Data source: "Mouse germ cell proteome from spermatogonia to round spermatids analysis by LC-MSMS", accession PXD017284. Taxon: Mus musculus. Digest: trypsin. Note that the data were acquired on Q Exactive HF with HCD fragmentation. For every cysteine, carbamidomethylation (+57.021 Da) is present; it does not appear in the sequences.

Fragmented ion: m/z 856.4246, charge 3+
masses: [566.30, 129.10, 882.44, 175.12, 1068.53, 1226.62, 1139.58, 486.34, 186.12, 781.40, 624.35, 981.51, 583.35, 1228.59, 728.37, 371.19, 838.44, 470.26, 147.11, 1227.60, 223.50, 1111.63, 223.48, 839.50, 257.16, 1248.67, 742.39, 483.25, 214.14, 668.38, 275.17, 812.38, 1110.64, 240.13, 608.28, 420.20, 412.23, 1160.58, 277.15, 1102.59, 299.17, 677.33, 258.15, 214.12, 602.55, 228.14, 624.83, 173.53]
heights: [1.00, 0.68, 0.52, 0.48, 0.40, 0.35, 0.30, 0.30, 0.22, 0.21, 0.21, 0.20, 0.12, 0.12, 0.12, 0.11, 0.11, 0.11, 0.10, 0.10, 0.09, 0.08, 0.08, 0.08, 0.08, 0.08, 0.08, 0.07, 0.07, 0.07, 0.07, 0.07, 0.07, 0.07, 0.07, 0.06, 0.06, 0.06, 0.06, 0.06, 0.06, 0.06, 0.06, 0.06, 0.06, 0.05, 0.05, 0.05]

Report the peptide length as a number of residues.
A total of 25 residues.

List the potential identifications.
GKPSQGLSTEENLSASVTSQPGHQK
Est. probability: 99%

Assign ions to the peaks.
y5 at 566.30, y1-H2O at 129.10, y8 at 882.44, y10 at 1068.53, y12 at 1226.62, y11 at 1139.58, b2 at 186.12, y7 at 781.40, y9 at 981.51, b12 at 1228.59, b9-H2O at 838.44, y1 at 147.11, y2-H2O at 257.16, internal PSQGL at 483.25, b7 at 668.38, y2 at 275.17, y3 at 412.23, internal QGL at 299.17, y6-NH3 at 677.33, y2-NH3 at 258.15

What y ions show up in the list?
y1, y2, y3, y5, y7, y8, y9, y10, y11 and y12.

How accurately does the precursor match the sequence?
Theoretical m/z = 856.4281, thus error = -4.0 ppm.